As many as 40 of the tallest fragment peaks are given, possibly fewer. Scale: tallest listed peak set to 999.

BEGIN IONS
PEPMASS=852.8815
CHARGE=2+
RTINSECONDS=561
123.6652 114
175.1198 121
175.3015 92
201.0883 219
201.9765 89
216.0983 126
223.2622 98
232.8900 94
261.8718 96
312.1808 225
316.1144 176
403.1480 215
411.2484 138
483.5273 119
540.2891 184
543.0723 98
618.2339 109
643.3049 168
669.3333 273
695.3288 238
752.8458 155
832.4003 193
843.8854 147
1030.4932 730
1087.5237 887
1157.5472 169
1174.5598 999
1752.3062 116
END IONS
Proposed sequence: AEDSQSGPTYEEVHR (near certain)
Modified residues: none; Formula: C70H105N21O29; Mass error: +5.7 ppm; Matched intensity: 86%; Species: Acididesulfobacillus acetoxydans; Stretches of unproven order: A1-E2, P8-T9
Matched peaks:
175.1198 y1
201.0883 b2
216.0983 internal-SQ
312.1808 y2
316.1144 b3
403.1480 b4
411.2484 y3
540.2891 y4
618.2339 b6
643.3049 y11-NH3++
669.3333 y5
695.3288 y12++
752.8458 y13++
832.4003 y6
843.8854 precursor-H2O++
1030.4932 y8
1087.5237 y9
1157.5472 y10-NH3
1174.5598 y10

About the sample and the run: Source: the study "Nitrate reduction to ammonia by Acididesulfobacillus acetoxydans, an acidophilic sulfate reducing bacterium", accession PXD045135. The biological material was derived from Acididesulfobacillus acetoxydans. The peptides come from proteins digested with trypsin. These are HCD spectra acquired on Orbitrap Exploris 480.